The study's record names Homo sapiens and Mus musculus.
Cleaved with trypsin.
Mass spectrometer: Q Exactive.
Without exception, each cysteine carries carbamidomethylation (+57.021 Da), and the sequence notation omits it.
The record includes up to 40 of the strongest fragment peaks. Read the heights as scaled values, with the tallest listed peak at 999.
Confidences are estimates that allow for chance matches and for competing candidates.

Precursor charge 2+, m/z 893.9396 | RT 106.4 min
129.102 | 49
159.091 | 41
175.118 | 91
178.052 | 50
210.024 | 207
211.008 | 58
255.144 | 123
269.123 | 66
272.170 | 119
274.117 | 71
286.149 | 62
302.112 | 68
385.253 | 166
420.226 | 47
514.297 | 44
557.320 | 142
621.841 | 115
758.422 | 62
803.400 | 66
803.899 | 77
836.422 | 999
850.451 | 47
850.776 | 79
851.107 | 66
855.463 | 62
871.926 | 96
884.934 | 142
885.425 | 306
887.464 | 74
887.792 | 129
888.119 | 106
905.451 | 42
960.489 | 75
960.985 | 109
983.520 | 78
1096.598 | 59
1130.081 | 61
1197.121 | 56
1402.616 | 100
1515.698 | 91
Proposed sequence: DWNEELQTTRELPR
Confidence: 0.99
Modified residues: none; Monoisotopic mass: 1785.8646 Da; Precursor error: +0.0 ppm; Stretches of unproven order: N3-E4, L6-R10
Peak assignments:
129.102 | 49 <?>
159.091 | 41 <imm W>
175.118 | 91 <y(1)>
178.052 | 50 <?>
210.024 | 207 <?>
211.008 | 58 <?>
255.144 | 123 <y(2)-NH3>
269.123 | 66 <?>
272.170 | 119 <y(2)>
274.117 | 71 <a(2)>
286.149 | 62 <internal-RE>
302.112 | 68 <b(2)>
385.253 | 166 <y(3)>
420.226 | 47 <?>
514.297 | 44 <y(4)>
557.320 | 142 <y(9)++>
621.841 | 115 <y(10)++>
758.422 | 62 <?>
803.400 | 66 <?>
803.899 | 77 <?>
836.422 | 999 <y(13)++>
850.451 | 47 <?>
850.776 | 79 <?>
851.107 | 66 <?>
855.463 | 62 <y(7)-NH3>
871.926 | 96 <?>
884.934 | 142 <precursor-H2O++>
885.425 | 306 <precursor-NH3++>
887.464 | 74 <?>
887.792 | 129 <?>
888.119 | 106 <?>
905.451 | 42 <?>
960.489 | 75 <?>
960.985 | 109 <?>
983.520 | 78 <y(8)-NH3>
1096.598 | 59 <y(9)-NH3>
1130.081 | 61 <?>
1197.121 | 56 <?>
1402.616 | 100 <b(11)>
1515.698 | 91 <b(12)>